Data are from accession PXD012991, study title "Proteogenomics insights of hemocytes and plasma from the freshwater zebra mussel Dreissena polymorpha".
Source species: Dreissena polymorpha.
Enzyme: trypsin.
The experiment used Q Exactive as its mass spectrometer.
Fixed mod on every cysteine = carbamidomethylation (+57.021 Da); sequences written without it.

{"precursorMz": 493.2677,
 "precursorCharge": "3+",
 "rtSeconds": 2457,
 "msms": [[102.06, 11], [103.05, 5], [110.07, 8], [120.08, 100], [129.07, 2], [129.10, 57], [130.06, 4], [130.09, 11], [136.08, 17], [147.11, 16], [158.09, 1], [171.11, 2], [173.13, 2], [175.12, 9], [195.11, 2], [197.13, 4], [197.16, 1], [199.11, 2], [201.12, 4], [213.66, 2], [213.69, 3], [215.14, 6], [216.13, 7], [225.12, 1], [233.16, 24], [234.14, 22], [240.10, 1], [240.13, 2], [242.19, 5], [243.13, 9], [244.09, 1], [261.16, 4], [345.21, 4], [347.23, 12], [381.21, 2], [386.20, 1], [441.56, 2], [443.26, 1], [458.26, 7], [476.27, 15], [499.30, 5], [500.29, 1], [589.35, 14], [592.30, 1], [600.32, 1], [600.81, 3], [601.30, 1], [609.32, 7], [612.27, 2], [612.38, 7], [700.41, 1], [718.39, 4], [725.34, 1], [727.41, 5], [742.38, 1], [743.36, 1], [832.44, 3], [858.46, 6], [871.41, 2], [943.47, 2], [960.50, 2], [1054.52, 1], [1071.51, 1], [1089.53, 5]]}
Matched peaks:
147.11 y(1)
234.14 y(2)
347.23 y(3)
476.27 y(4)
589.35 y(5)
718.39 y(6)
832.44 y(7)
960.50 y(8)
1089.53 y(9)
609.32 y(10) 2+
261.16 b(2)
129.10 y(1)-H2O
130.09 y(1)-NH3
216.13 y(2)-H2O
458.26 y(4)-H2O
943.47 y(8)-NH3
600.32 y(10)-H2O 2+
600.81 y(10)-NH3 2+
500.29 b(4)-H2O
233.16 a(2)
173.13 int. LS-CO
201.12 int. LS
215.14 int. EL-CO
225.12 int. EL-H2O
242.19 int. LK
243.13 int. EL
244.09 int. NE
386.20 int. KEQ
102.06 immonium E
120.08 immonium F
Ranking:
- FLKEQNELELSK 99%
Mods: none
Precursor mass error: -0.8 ppm
Share of listed intensity explained: 76%
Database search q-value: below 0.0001
Precursor neutral mass: 1476.781 Da